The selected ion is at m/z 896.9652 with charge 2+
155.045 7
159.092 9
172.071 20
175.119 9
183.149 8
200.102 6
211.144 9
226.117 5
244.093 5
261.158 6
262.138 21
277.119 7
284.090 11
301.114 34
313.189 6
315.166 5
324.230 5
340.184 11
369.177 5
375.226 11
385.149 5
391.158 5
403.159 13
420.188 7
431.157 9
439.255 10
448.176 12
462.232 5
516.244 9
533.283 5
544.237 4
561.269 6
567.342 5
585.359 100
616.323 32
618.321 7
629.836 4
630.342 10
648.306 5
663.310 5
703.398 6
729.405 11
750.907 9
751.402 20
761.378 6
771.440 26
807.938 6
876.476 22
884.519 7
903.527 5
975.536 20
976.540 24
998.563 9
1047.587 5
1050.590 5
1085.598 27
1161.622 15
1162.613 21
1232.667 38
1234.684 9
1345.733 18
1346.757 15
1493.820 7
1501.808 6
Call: GNEFLFSNLWPLLDK, very high
Modifications: none; Monoisotopic mass: 1791.9196 Da; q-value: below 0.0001; Measured neutral mass: 1791.916 Da; Residues whose order the peaks leave open: G1-N2, P11-L12, D14-K15
Explained peaks: 155.045: b2-17, 159.092: imm(W), 172.071: b2, 183.149: int PL-28, 211.144: int PL, 244.093: int NE, 261.158: int FL, 262.138: y2, 277.119: int EF, 284.090: b3-17, 301.114: b3, 315.166: int SNL, 324.230: int PLL, 375.226: y3, 391.158: int NEF, 420.188: a4, 431.157: b4-17, 439.255: int PLLD, 448.176: b4, 462.232: int LFSN, 544.237: b5-17, 561.269: b5, 567.342: y5-18, 585.359: y5, 771.440: y6, 884.519: y7, 998.563: y8, 1085.598: y9, 1232.667: y10, 1345.733: y11
Likely co-fragmented peptide: AQLVVIAHDVDPIELVVFLPALC[+57.0215]R/3 at m/z 896.50, with 175.119: y1, 200.102: b2, 313.189: b3, 616.323: y5, 729.405: y6, 876.476: y7, 975.536: y8, 1161.622: b11

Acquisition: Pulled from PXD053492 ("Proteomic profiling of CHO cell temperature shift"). Organism of origin: Cricetulus griseus. Conditions of this sample: strain: CHO-K1 (monoclonal antibody producing); material: cells; medium: SFM-II; treatment: temperature shift to 31 °C. Digested with trypsin. Fragmentation: HCD; instrument: Orbitrap Eclipse.